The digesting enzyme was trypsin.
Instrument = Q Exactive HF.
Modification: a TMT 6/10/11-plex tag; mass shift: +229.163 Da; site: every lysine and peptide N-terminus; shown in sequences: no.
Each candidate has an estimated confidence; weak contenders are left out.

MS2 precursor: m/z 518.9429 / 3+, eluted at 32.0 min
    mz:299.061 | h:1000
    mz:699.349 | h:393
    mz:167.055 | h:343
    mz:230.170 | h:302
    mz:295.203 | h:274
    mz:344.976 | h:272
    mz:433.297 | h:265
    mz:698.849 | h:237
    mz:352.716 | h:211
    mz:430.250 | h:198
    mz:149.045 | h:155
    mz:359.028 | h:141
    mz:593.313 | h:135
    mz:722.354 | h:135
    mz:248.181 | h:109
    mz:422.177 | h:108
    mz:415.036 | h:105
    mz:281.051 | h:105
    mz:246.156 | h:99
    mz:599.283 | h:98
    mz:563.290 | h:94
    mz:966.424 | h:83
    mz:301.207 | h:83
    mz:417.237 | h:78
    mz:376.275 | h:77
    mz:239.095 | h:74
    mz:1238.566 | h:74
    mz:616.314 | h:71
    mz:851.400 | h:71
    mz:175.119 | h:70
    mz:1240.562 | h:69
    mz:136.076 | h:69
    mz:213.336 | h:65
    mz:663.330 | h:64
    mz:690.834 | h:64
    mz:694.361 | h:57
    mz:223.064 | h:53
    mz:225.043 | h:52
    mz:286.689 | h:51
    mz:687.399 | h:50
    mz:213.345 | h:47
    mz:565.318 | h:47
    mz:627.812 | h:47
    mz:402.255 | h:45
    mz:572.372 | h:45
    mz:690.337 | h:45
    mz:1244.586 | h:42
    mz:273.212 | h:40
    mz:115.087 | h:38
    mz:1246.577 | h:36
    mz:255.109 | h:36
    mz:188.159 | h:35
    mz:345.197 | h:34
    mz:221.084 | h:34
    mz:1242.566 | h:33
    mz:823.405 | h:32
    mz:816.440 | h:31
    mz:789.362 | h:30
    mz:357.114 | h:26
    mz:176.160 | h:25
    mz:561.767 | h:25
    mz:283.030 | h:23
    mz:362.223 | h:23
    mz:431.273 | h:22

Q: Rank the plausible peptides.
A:
- AEYEEDRGK, near certain

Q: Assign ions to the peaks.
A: 230.170 (cleaved tag) | 295.203 (y3++) | 433.297 (y2) | 352.716 (y4++) | 430.250 (b2) | 593.313 (b3) | 722.354 (b4) | 563.290 (y7++) | 966.424 (b6) | 301.207 (b1) | 417.237 (y5++) | 376.275 (y1) | 851.400 (b5) | 136.076 (immonium Y) | 694.361 (a4) | 286.689 (y3-NH3++) | 687.399 (y4-NH3) | 565.318 (a3) | 627.812 (y8++) | 402.255 (a2) | 572.372 (y3-NH3) | 273.212 (a1) | 823.405 (a5) | 816.440 (y5-NH3) | 561.767 (b7++)

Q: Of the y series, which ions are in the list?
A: y1, y2, y3, y4, y5, y7 and y8.

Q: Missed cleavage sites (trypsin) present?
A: The enzyme failed to cut after R7, giving a count of 1.